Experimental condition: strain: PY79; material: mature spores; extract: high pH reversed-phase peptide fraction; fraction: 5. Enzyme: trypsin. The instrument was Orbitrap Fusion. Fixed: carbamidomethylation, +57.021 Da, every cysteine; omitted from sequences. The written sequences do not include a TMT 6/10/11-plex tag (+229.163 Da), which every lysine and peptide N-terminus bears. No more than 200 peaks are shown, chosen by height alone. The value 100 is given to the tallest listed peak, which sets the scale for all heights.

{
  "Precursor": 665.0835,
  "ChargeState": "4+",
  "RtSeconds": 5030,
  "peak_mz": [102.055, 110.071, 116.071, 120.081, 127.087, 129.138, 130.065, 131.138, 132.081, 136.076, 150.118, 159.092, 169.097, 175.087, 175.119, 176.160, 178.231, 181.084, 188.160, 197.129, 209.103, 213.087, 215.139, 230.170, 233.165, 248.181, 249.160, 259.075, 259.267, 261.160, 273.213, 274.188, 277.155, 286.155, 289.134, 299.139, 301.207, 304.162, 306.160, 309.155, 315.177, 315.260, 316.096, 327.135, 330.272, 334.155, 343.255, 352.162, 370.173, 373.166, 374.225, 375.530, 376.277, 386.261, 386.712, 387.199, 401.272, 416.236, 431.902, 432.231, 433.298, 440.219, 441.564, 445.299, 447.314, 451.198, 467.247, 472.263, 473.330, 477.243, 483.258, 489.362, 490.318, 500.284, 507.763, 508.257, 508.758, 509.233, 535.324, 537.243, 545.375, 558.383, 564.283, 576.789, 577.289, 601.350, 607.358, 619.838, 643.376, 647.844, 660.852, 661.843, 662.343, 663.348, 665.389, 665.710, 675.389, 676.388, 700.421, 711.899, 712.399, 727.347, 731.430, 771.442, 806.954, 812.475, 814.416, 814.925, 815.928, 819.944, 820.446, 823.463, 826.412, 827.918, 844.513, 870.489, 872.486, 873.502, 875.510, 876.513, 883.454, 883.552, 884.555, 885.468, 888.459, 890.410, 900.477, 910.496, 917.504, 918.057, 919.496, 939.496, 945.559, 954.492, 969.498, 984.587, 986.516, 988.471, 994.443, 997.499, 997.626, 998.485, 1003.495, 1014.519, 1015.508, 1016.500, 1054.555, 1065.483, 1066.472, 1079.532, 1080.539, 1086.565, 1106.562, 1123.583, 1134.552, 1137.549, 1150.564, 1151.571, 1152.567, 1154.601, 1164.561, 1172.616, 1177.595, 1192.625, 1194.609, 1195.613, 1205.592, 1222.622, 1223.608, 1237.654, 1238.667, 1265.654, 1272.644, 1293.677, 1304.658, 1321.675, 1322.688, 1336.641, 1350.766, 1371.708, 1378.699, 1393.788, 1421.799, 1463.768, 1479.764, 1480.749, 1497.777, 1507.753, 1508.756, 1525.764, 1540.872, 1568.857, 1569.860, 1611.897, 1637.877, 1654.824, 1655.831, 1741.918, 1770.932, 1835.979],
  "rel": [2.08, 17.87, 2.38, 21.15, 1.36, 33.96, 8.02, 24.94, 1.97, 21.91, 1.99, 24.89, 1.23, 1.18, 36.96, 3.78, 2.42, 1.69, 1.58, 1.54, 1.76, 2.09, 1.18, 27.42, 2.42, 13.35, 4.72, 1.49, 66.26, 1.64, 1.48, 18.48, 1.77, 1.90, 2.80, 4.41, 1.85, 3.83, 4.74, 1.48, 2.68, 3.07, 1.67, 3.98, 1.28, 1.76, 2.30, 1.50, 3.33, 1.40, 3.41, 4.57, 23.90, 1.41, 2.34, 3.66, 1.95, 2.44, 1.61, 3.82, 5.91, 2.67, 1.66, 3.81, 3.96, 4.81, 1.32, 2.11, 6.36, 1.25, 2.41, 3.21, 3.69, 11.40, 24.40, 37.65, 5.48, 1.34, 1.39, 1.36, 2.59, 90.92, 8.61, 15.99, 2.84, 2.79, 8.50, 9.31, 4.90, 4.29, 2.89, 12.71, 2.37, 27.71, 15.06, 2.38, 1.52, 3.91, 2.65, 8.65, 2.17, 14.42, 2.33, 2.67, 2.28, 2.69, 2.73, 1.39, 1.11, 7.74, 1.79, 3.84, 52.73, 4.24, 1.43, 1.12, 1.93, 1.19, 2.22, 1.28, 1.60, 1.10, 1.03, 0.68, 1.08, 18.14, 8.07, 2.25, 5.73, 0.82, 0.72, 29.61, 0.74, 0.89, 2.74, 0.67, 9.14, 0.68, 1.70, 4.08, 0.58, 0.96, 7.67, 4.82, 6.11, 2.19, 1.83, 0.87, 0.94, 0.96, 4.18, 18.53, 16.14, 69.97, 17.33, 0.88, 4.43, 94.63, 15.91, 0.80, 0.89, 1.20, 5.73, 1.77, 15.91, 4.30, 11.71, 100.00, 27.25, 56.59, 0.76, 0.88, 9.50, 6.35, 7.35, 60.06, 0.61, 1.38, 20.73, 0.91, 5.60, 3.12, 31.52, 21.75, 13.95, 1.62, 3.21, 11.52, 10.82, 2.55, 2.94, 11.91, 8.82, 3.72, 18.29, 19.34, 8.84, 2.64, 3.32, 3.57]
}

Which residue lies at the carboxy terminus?
R = arginine.

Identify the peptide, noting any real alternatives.
AARDEQNHAVWFLYYLM[Oxidation]ER
Confidence in the match: 0.99
Competing matches: none in contention

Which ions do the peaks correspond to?
y1 at 175.119; y2 at 304.162; y3 at 451.198; y4 at 564.283; y5 at 727.347; y6 at 890.410; y7 at 1003.495; y8 at 1150.564; y9 at 1336.641; b1 at 301.207; b4 at 643.376; b5²⁺ at 386.712; b6 at 900.477; b7 at 1014.519; b7²⁺ at 507.763; b8 at 1151.571; b9 at 1222.622; b10 at 1321.675; b11 at 1507.753; b12 at 1654.824; b12²⁺ at 827.918; b17²⁺ at 1177.595; y2-H2O at 286.155; y3-CH4SO at 387.199; y4-CH4SO at 500.284; y5-CH4SO at 663.348; y6-CH4SO at 826.412; y7-CH4SO at 939.496; y8-CH4SO at 1086.565; y9-CH4SO at 1272.644; y10-CH4SO at 1371.708; b6-NH3 at 883.454; b7-NH3 at 997.499; b8-NH3 at 1134.552; b9-NH3 at 1205.592; b10-NH3 at 1304.658; a1 at 273.213; a6 at 872.486; a8 at 1123.583; a11 at 1479.764; internal-LYY at 440.219; imm(E) at 102.055; imm(H) at 110.071; imm(F) at 120.081; imm(Y) at 136.076; imm(W) at 159.092; whole tag at 230.170; tag reporter at 129.138; tag reporter at 131.138; b8 isotope at 1152.567; b10 isotope at 1322.688; b11 isotope at 1508.756; b12 isotope at 1655.831

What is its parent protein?
Uncharacterized protein YhjR (yhjR, O07572), residues 127 to 145.

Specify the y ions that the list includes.
y1, y2, y3, y4, y5, y6, y7, y8 and y9.